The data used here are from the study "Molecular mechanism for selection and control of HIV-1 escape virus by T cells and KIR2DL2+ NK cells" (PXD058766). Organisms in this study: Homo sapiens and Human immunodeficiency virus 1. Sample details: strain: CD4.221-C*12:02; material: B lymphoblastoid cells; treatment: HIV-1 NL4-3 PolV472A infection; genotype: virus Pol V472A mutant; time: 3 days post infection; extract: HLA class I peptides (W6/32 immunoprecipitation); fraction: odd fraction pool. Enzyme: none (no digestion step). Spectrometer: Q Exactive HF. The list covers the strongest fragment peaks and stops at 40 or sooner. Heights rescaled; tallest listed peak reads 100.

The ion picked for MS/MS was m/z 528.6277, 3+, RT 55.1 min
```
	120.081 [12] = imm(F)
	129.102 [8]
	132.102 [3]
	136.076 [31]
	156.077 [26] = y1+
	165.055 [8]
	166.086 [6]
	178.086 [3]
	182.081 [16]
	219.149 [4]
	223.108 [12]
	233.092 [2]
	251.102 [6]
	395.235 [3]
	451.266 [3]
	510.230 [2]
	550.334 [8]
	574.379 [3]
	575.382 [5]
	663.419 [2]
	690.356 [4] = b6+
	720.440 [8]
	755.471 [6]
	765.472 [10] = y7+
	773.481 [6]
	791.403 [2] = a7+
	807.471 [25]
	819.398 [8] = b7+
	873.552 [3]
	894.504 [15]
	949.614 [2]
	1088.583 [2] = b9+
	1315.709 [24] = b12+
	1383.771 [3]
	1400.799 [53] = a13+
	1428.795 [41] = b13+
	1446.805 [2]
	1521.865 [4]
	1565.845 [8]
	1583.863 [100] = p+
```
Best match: RGFSLEELRVAGIH [probable]
Calculated mass: 1582.8580 Da
Matched intensity: 58%
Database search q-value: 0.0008
From protein: Large ribosomal subunit protein eL13 (RPL13, P26373)
Residues: 74-87
Species: Homo sapiens
Measured neutral mass: 1582.861 Da
Order taken from the database: R1-E6, L8-R9, V10-G12
Further peaks fit a co-eluting peptide: YSSGLVRLY (2+), giving y1+ 182.081, b2+ 251.102, y3+ 451.266, y4+ 550.334, y5+ 663.419, y6+ 720.440, y7+ 807.471, y8+ 894.504